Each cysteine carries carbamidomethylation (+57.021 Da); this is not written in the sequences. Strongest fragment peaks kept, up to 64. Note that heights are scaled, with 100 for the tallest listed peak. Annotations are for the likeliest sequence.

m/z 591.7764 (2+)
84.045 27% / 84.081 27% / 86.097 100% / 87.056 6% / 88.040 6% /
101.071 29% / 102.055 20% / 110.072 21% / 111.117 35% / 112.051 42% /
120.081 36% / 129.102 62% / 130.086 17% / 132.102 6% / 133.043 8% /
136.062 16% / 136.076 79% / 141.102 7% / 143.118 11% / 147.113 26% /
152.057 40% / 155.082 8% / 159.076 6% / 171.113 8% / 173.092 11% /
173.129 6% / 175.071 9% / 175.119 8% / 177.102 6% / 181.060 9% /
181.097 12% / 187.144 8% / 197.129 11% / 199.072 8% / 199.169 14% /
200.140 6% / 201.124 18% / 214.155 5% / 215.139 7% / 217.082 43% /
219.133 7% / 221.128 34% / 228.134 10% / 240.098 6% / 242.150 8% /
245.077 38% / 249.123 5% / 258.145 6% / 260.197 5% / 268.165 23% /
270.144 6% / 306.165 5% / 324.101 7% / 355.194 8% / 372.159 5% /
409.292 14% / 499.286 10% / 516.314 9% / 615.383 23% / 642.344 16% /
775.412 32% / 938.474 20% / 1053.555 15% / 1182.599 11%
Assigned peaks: 147.113 y1 +K, 260.197 y2 +L, 516.314 y4 +QQ, 615.383 y5 +V, 775.412 y6 +C, 938.474 y7 +Y, 245.077 b2 +DE, 129.102 y1-H2O, 130.086 y1-NH3, 499.286 y4-NH3, 88.040 a1, 217.082 a2, 84.045 imm. E-H2O, 84.081 imm. K-NH3, 86.097 imm. L/I, 101.071 imm. Q, 102.055 imm. E, 133.043 imm. C(cam), 136.076 imm. Y
Rank 1: DEYCVQQLK, 0.99
Calculated monoisotopic mass: 1181.5387 Da | Explained intensity: 51% | Cleavages seen: 6 of 8 | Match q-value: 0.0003 | Precursor neutral mass: 1181.538 Da | Residues the ladder does not order: D1-E2

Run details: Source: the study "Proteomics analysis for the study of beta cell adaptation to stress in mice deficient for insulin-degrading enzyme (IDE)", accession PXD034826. Sample species: Mus musculus. Recorded for this sample: strain: NOD; material: pancreatic islets. Proteolytic enzyme: trypsin. Acquired on timsTOF. Fragment peaks have been charge-reduced to 1+ wherever their charge could be determined.